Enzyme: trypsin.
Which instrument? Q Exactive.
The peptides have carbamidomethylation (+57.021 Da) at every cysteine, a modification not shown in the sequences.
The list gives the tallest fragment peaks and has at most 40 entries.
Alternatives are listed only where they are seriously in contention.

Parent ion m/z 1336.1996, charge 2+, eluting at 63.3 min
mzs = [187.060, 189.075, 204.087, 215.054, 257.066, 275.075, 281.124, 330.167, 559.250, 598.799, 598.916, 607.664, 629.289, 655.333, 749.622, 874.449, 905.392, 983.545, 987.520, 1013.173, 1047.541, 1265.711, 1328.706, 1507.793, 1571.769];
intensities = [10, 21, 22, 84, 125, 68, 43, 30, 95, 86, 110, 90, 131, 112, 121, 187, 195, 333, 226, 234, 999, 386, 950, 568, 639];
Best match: NPSLYAVELINEPLAPEVTLDM[Oxidation]VK, probability 60%
Explained peaks:
m/z 281.12: b3-18
m/z 330.17: int. EVT
m/z 629.29: b6-17
m/z 655.33: int. PEVTLD
m/z 983.55: y9-64
m/z 987.52: b9
m/z 1047.54: y9
m/z 1328.71: y12
m/z 1507.79: y14-64
m/z 1571.77: y14